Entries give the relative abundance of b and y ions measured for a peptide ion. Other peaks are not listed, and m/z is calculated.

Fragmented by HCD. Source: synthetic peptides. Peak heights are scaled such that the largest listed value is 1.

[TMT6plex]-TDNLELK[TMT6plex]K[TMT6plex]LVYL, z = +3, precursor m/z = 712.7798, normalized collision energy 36
• 295.17,0.16 [y2]
• 331.22,0.21 [b1]
• 446.24,1.00 [b2]
• 560.29,0.26 [b3]
• 611.42,0.18 [y6^2]
• 636.88,0.26 [b7^2]
• 667.96,0.53 [y7^2]
• 673.37,0.21 [b4]
• 732.48,0.16 [y8^2]
• 789.03,0.13 [y9^2]
• 802.41,0.42 [b5]
• 815.51,0.08 [b8^2]
• 846.05,0.45 [y10^2]
• 864.58,0.16 [y5]
• 872.05,0.08 [b9^2]
• 903.56,0.13 [y11^2]
• 915.50,0.11 [b6]
• 921.59,0.03 [b10^2]
• 1221.83,0.03 [y6]
• 1463.96,0.03 [y8]

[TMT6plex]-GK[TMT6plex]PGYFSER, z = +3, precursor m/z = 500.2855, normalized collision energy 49
• 175.12,1.00 [y1]
• 287.19,0.18 [b1]
• 304.16,0.08 [y2]
• 322.73,0.17 [b2^2]
• 371.25,0.01 [b3^2]
• 391.19,0.08 [y3]
• 399.77,0.33 [b4^2]
• 481.30,0.17 [b5^2]
• 538.26,0.06 [y4]
• 554.83,0.03 [b6^2]
• 644.45,0.02 [b2]
• 701.33,0.03 [y5]
• 758.35,0.04 [y6]
• 855.40,0.15 [y7]

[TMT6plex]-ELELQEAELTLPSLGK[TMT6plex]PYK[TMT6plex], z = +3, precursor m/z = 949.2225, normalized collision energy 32
• 359.21,0.11 [b1]
• 376.28,0.16 [y1]
• 472.30,0.08 [b2]
• 497.33,0.05 [y4^2]
• 525.84,0.11 [y5^2]
• 539.34,0.02 [y2]
• 582.38,0.05 [y6^2]
• 601.34,0.23 [b3]
• 625.90,0.01 [y7^2]
• 636.39,0.50 [y3]
• 674.42,1.00 [y8^2]
• 714.42,0.22 [b4]
• 730.97,0.22 [y9^2]
• 781.49,0.17 [y10^2]
• 838.03,0.12 [y11^2]
• 842.48,0.27 [b5]
• 902.55,0.07 [y12^2]
• 938.07,0.13 [y13^2]
• 971.52,0.26 [b6]
• 993.65,0.05 [y4]
• 1002.59,0.07 [y14^2]
• 1042.56,0.22 [b7]
• 1050.67,0.21 [y5]
• 1066.62,0.06 [y15^2]
• 1105.64,0.33 [b16^2]
• 1123.16,0.08 [y16^2]
• 1163.76,0.05 [y6]
• 1171.60,0.32 [b8]
• 1187.69,0.04 [y17^2]
• 1235.70,0.04 [b18^2]
• 1244.23,0.04 [y18^2]
• 1250.79,0.06 [y7]
• 1284.69,0.14 [b9]
• 1347.84,0.80 [y8]
• 1385.74,0.13 [b10]
• 1460.92,0.07 [y9]
• 1498.82,0.05 [b11]
• 1561.97,0.05 [y10]
• 1675.06,0.02 [y11]

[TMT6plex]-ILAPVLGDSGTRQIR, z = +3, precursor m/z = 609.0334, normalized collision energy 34
• 175.12,0.12 [y1]
• 343.25,0.12 [b1]
• 409.24,1.00 [y7^2]
• 456.34,0.06 [b2]
• 527.38,0.24 [b3]
• 649.86,0.06 [y12^2]
• 723.50,0.12 [b5]
• 741.92,0.12 [y14^2]
• 1008.63,0.06 [b8]

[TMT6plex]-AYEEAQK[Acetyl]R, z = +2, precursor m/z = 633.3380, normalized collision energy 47
• 175.12,1.00 [y1]
• 301.21,0.66 [b1]
• 345.22,0.20 [y2]
• 464.27,0.41 [b2]
• 473.28,0.09 [y3]
• 544.32,0.40 [y4]
• 593.31,0.72 [b3]
• 673.36,0.24 [y5]
• 722.36,0.86 [b4]
• 793.39,0.31 [b5]
• 921.45,0.16 [b6]
• 965.47,0.12 [y7]

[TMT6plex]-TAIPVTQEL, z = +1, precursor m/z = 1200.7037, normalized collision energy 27
• 331.22,0.03 [b1]
• 402.26,0.20 [b2]
• 490.25,0.03 [y4]
• 515.34,1.00 [b3]
• 612.39,0.02 [b4]
• 686.37,0.37 [y6]
• 711.46,0.23 [b5]
• 799.46,0.04 [y7]
• 812.51,0.13 [b6]
• 870.49,0.01 [y8]
• 940.57,0.11 [b7]
• 1069.61,0.16 [b8]

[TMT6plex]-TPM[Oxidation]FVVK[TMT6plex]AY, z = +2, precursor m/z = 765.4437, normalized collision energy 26
• 331.22,1.00 [b1]
• 575.31,0.03 [b3]
• 600.34,0.37 [y8^2]
• 610.38,0.18 [y3]
• 639.39,0.26 [b7^2]
• 674.91,0.35 [b8^2]
• 709.44,0.18 [y4]
• 722.37,0.04 [b4]
• 808.51,0.08 [y5]
• 821.44,0.06 [b5]
• 920.51,0.06 [b6]
• 955.58,0.11 [y6]
• 1102.62,0.02 [y7]
• 1199.67,0.47 [y8]

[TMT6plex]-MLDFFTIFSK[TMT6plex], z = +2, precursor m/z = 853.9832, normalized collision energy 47
• 361.21,0.53 [b1]
• 376.28,0.15 [y1]
• 463.31,0.17 [y2]
• 474.29,0.17 [b2]
• 589.32,1.00 [b3]
• 610.38,0.15 [y3]
• 723.46,0.05 [y4]
• 736.39,0.24 [b4]
• 824.51,0.03 [y5]
• 883.46,0.13 [b5]
• 971.58,0.01 [y6]
• 984.51,0.06 [b6]

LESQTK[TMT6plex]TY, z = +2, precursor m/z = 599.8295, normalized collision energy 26
• 182.08,0.18 [y1]
• 243.13,0.55 [b2]
• 283.13,0.22 [y2]
• 330.17,0.06 [b3]
• 458.77,0.10 [b6^2]
• 478.77,0.18 [y6^2]
• 640.39,0.41 [y3]
• 741.43,0.69 [y4]
• 869.49,0.16 [y5]
• 916.53,0.15 [b6]
• 956.53,1.00 [y6]
• 1085.57,0.09 [y7]

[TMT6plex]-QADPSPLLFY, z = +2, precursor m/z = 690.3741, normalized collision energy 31
• 182.08,0.06 [y1]
• 329.15,0.26 [y2]
• 358.23,0.02 [b1]
• 429.27,0.04 [b2]
• 544.29,0.45 [b3]
• 641.35,0.02 [b4]
• 652.37,0.02 [y5]
• 728.38,0.69 [b5]
• 825.43,0.02 [b6]
• 938.51,1.00 [b7]
• 1051.60,0.51 [b8]
• 1198.67,0.01 [b9]

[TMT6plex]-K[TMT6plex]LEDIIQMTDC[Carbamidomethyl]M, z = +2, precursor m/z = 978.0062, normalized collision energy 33
• 310.09,0.31 [y2]
• 425.12,0.06 [y3]
• 526.16,0.06 [y4]
• 585.88,0.43 [b6^2]
• 587.43,0.10 [b1]
• 649.91,1.00 [b7^2]
• 657.20,0.05 [y5]
• 700.51,0.03 [b2]
• 715.43,0.23 [b8^2]
• 765.95,0.09 [b9^2]
• 785.26,0.03 [y6]
• 823.47,0.34 [b10^2]
• 829.55,0.06 [b3]
• 903.48,0.05 [b11^2]
• 944.58,0.35 [b4]
• 1057.67,0.20 [b5]
• 1170.75,0.22 [b6]
• 1298.81,0.15 [b7]
• 1429.85,0.04 [b8]

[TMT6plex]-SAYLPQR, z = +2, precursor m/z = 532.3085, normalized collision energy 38
• 175.12,0.84 [y1]
• 303.18,0.02 [y2]
• 317.20,0.18 [b1]
• 388.24,0.26 [b2]
• 400.23,0.24 [y3]
• 513.31,0.08 [y4]
• 551.30,1.00 [b3]
• 664.39,0.94 [b4]
• 676.38,0.09 [y5]
• 747.41,0.13 [y6]
• 761.44,0.02 [b5]
• 889.50,0.11 [b6]